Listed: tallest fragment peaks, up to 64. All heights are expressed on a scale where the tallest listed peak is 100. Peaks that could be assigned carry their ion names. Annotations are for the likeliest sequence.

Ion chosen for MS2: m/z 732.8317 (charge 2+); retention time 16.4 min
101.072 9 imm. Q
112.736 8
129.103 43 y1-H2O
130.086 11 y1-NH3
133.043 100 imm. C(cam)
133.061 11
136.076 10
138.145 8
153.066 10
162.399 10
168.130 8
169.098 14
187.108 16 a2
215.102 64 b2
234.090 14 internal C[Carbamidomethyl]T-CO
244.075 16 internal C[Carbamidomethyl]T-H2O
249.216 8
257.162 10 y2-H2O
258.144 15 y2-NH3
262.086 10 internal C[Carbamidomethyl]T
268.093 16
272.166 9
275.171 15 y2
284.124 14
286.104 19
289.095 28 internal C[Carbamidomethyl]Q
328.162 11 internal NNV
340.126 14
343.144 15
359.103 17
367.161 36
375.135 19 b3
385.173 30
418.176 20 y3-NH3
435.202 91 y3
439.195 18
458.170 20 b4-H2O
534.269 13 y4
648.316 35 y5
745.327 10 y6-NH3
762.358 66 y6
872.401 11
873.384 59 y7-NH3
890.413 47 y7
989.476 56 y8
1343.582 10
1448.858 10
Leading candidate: VDC[Carbamidomethyl]TVQNNVC[Carbamidomethyl]QK (0.99)
Chemical formula: C57H97N19O22S2; Mass error: -0.6 ppm; Matched intensity: 72%; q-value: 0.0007; Observed mass: 1463.649 Da; Stretches of unproven order: V1-D2, Q11-K12

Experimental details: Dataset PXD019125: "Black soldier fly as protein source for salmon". The sample was prepared from Salmo salar. The study tested how diets with graded levels of black soldier fly larvae meal or paste, replacing part of the protein of a fishmeal and plant protein control diet, affect gut health, immune response and the skin mucus proteome of pre-smolt Atlantic salmon. Seven diets (two controls, three larvae meal levels, two larvae paste levels) were fed to triplicate tanks for seven weeks, and skin mucus from three fish per diet was analysed by label-free proteomics. Recorded for this sample: material: skin mucus; time: 7 weeks of feeding. Protein digestion was performed with trypsin. Instrument used: Q Exactive. Fragmentation used: HCD.